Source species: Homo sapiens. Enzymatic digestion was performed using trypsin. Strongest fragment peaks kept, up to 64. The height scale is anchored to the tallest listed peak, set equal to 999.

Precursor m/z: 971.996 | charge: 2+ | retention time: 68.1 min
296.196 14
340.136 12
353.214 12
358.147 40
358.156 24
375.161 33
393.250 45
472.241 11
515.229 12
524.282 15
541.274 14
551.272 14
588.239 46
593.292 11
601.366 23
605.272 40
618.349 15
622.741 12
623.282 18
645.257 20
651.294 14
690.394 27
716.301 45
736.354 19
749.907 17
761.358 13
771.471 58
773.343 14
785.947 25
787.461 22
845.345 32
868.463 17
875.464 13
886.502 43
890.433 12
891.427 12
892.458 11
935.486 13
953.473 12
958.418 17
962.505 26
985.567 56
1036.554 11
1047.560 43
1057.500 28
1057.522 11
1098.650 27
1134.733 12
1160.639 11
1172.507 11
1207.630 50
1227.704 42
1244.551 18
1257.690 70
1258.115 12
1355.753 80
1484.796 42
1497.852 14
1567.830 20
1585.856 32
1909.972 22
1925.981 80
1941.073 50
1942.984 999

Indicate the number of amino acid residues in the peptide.
It has 18 residues.

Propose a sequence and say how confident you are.
GHYTEGAELVDAVLDVVR
Match confidence: almost certain, 99%
Also possible: none

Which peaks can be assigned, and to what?
mz,ion
340.136,b3-H2O
358.147,b3
588.239,b5
601.366,y5
645.257,b6
716.301,b7
771.471,y7
845.345,b8
886.502,y8
958.418,b9
985.567,y9
1057.500,b10
1098.650,y10
1172.507,b11
1227.704,y11
1355.753,y13
1484.796,y14
1567.830,y15-H2O
1585.856,y15
1942.984,precursor

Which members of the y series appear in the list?
y5, y7, y8, y9, y10, y11, y13, y14 and y15.

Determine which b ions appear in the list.
b3, b5, b6, b7, b8, b9, b10 and b11.